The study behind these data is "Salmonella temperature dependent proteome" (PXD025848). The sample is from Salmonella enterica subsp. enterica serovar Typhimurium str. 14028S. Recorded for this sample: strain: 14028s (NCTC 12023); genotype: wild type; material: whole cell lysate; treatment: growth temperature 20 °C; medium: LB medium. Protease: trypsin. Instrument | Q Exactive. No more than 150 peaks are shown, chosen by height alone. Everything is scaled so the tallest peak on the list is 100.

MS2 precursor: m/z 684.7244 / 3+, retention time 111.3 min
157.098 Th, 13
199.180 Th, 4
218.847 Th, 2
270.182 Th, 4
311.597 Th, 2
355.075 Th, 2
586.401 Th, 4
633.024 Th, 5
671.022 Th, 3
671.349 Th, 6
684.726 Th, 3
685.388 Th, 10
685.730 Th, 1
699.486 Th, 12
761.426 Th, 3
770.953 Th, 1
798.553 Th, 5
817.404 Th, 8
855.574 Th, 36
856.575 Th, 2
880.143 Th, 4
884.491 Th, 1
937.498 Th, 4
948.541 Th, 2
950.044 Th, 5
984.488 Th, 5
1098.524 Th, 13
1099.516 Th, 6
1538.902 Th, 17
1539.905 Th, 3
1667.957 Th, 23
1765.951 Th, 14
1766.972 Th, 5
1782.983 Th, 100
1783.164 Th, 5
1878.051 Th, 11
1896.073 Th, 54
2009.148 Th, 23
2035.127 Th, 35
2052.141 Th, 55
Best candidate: [+43.0058]-LLDEGRAGENVGVLLRGIK
Confidence: 0.85
Other possibilities: n/a
Modifications: carbamylation on the N-terminus; Chemical formula: C88H154N28O28; Calculated monoisotopic mass: 2051.1487 Da; Mass error: +1.3 ppm; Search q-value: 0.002; Measured neutral mass: 2051.151 Da; Order not fixed by the main ion series: G5-E9, L15-K19
Assigned peaks: 157.10 -> b1, 270.18 -> b2, 586.40 -> y5, 684.73 -> prec^3, 699.49 -> y6, 798.55 -> y7, 855.57 -> y8, 856.58 -> y8 iso1, 948.54 -> y18^2, 984.49 -> b9, 1098.52 -> b10, 1538.90 -> y15, 1539.91 -> y15 iso1, 1667.96 -> y16, 1765.95 -> y17-NH3, 1782.98 -> y17, 1878.05 -> y18-H2O, 1896.07 -> y18